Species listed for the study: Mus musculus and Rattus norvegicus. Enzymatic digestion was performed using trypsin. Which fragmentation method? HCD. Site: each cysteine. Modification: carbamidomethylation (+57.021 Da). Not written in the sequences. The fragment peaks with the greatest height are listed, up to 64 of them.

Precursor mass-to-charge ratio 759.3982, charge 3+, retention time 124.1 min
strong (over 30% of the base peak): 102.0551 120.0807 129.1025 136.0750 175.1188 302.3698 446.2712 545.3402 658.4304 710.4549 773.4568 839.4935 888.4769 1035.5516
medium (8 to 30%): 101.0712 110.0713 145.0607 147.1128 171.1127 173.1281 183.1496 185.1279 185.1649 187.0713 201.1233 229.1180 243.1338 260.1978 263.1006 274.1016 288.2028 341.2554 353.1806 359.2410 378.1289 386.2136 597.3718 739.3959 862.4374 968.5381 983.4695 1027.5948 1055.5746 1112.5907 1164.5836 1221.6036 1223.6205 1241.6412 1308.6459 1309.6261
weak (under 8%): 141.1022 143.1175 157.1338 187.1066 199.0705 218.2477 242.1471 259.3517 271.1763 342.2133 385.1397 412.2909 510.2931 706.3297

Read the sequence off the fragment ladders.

The precursor, m/z 759.3982 with charge state 3+, has neutral mass 2275.173 Da.

y ladder (C-terminus first), start = water + proton (19.018):
y1 175.1188: +156.1010 = R
y2 288.2028: +113.0840 = L/I
y3 359.2410: +71.0382 = A
y4 446.2712: +87.0302 = S
y5 545.3402: +99.0690 = V
y6 658.4304: +113.0902 = L/I
y7 773.4568: +115.0264 = D
y8 888.4769: +115.0201 = D
y9 1035.5516: +147.0747 = F
y10 1164.5836: +129.0320 = E
y11 1221.6036: +57.0200 = G
y12 1308.6459: +87.0423 = S
From the last y ion to the intact peptide (MH+): 967.53 = an open gap

b ladder as read from the N-terminus, with a proton (1.007) as the base:
b 341.2554: +340.2481 = an open gap
b 412.2909: +71.0355 = A
b 597.3718: +185.0809 = a gap that could be A + N, or G + Q
b 710.4549: +113.0831 = L/I
b 839.4935: +129.0386 = E
b 968.5381: +129.0446 = E
b 1055.5746: +87.0365 = S
b 1112.5907: +57.0161 = G
b 1241.6412: +129.0505 = E

Putting the steps together: (340.2481 Da)A(185.0809 Da)LEESGEFDDLVSALR. This is not a full sequence. I and L are not distinguished.

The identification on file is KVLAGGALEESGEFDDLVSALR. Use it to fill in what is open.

340.2481 = KVL (calculated 340.247)
185.0809 = GGA (calculated 185.080)
Calculated mass 2275.170 Da; observed 2275.173 Da.

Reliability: 99%
Marked peaks: y1 = 175.1188 | y2 = 288.2028 | y3 = 359.2410 | y4 = 446.2712 | y5 = 545.3402 | y6 = 658.4304 | y7 = 773.4568 | y8 = 888.4769 | y9 = 1035.5516 | y10 = 1164.5836 | y11 = 1221.6036 | y12 = 1308.6459 | b3 = 341.2554 | b4 = 412.2909 | b7 = 597.3718 | b8 = 710.4549 | b9 = 839.4935 | b10 = 968.5381 | b11 = 1055.5746 | b12 = 1112.5907 | b13 = 1241.6412 | y2-NH3 = 271.1763 | y3-NH3 = 342.2133 | b13-H2O = 1223.6205 | internal-SG = 145.0607 | internal-LA-CO = 157.1338 | internal-LA = 185.1279 | internal-GE = 187.0713 | internal-VS = 187.1066 | internal-DL-CO = 201.1233 | internal-DL = 229.1180 | internal-LAG = 242.1471 | internal-LE = 243.1338 | internal-FD = 263.1006 | internal-ESG = 274.1016 | internal-FDD = 378.1289 | imm E = 102.0551 | imm F = 120.0807